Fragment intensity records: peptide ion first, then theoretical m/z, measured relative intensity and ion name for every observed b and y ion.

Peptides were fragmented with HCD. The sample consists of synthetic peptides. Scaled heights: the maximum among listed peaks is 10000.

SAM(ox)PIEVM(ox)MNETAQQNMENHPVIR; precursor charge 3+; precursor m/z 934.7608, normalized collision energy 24
159.0764 ... 310 b2
175.1190 ... 354 y1
288.2030 ... 138 y2
306.1118 ... 1841 b3
403.1646 ... 103 b4
484.3242 ... 798 y4
516.2487 ... 515 b5
619.3090 ... 99 y10 2+
621.3831 ... 151 y5
645.2913 ... 318 b6
683.3383 ... 137 y11 2+
718.8568 ... 172 y12 2+
744.3597 ... 207 b7
769.3806 ... 164 y13 2+
864.4686 ... 176 y7
890.9234 ... 403 y15 2+
956.4436 ... 315 y16 2+
1029.9613 ... 1643 y17 2+
1079.4955 ... 1857 y18 2+
1109.5520 ... 218 y9
1144.0168 ... 2554 y19 2+
1200.5588 ... 553 y20 2+
1237.6106 ... 287 y10
1249.0852 ... 10000 y21 2+
1365.6692 ... 112 y11
1436.7063 ... 116 y12

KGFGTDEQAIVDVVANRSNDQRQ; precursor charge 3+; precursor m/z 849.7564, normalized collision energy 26
147.0764 ... 3875 y1
186.1237 ... 764 b2
303.1775 ... 333 y2
333.1921 ... 783 b3
390.2136 ... 411 b4
431.2361 ... 10000 y3
452.2232 ... 437 y7 2+
491.2613 ... 543 b5
524.2589 ... 404 b10 2+
606.2882 ... 1500 b6
631.3066 ... 447 b12 2+
643.8316 ... 4021 y11 2+
701.3451 ... 488 y12 2+
735.3308 ... 723 b7
750.8793 ... 678 y13 2+
842.9399 ... 1326 y15 2+
863.3893 ... 444 b8
903.4391 ... 430 y7
906.9692 ... 1089 y16 2+
934.4265 ... 734 b9
971.4905 ... 2404 y17 2+
1001.5031 ... 463 b19 2+
1029.0039 ... 1512 y18 2+
1059.0165 ... 6763 b20 2+
1079.5278 ... 1624 y19 2+
1108.0386 ... 1862 y20 2+
1181.5728 ... 779 y21 2+
1201.0964 ... 698 b22 2+
1210.0835 ... 3088 y22 2+
1261.6060 ... 1128 b12

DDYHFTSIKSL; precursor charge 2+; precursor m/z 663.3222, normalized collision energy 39
110.0706 ... 10000 imm H
132.1019 ... 2429 y1
219.1339 ... 3394 y2
231.0612 ... 682 b2
347.2289 ... 2379 y3
394.1245 ... 149 b3
460.3130 ... 124 y4
466.7636 ... 183 y8 2+
531.1834 ... 7251 b4
547.3450 ... 127 y5
597.7749 ... 186 b10 2+
648.3926 ... 241 y6
678.2518 ... 3059 b5
779.2995 ... 1564 b6
795.4611 ... 267 y7
866.3315 ... 934 b7
932.5200 ... 97 y8
979.4156 ... 97 b8

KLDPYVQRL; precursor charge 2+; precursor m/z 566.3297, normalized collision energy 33
242.1863 ... 400 b2
288.2030 ... 82 y2
357.2133 ... 1871 b3
388.2267 ... 376 y6 2+
416.2616 ... 330 y3
445.7402 ... 84 y7 2+
500.7823 ... 68 b8 2+
515.3300 ... 331 y4
678.3933 ... 474 y5
716.3978 ... 83 b6
775.4461 ... 10000 y6
890.4730 ... 2712 y7
1003.5571 ... 1254 y8

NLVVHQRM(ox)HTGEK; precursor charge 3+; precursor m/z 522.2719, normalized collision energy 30
147.1128 ... 237 y1
228.1343 ... 1947 b2
327.2027 ... 832 b3
501.7429 ... 358 y8 2+
570.2723 ... 2524 y9 2+
619.8066 ... 5166 y10 2+
669.3408 ... 10000 y11 2+
725.8828 ... 506 y12 2+